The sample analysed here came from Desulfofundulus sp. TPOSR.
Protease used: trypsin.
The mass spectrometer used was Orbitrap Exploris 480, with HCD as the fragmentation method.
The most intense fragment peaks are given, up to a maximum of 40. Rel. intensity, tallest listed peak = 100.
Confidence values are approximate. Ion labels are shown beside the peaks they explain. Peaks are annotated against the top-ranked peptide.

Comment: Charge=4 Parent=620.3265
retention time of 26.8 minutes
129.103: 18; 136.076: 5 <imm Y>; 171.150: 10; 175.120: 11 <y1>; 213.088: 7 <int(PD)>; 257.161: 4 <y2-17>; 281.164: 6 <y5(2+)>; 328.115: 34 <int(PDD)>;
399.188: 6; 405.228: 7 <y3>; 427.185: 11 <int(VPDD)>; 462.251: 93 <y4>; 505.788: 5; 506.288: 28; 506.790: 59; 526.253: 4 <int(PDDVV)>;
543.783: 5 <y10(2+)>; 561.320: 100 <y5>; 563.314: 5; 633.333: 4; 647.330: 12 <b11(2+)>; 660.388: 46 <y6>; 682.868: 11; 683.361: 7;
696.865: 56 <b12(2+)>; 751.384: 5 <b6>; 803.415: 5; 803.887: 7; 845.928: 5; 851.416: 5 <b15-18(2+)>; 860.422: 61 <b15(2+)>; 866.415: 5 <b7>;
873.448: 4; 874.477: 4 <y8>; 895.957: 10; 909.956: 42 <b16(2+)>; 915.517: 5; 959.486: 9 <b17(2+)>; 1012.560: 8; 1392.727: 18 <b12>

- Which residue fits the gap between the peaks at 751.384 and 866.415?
  The two peaks differ by 115.031; this matches aspartate (D), residue mass 115.027.

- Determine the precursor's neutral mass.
  The value is 2477.277 Da, the product of (m/z − 1.00728) and 4.

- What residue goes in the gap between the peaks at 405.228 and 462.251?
  The peaks are 57.023 apart, matching glycine (G) with residue mass 57.021.

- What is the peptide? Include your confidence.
  KAKEYMDKGELVPDDVVVGMVR
P(correct): 0.99

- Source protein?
  Adenylate kinase (adk, A0A1M6DJV5, Desulfofundulus thermosubterraneus), residues 48 to 69.

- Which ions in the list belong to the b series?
  b6, b7, b11, b12, b15, b16 and b17.

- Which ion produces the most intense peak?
  The peak at m/z 561.320 is the ion y5, which here means the last 5 residues (VGMVR), charge 1+.

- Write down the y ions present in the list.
  y1, y3, y4, y5, y6, y8 and y10.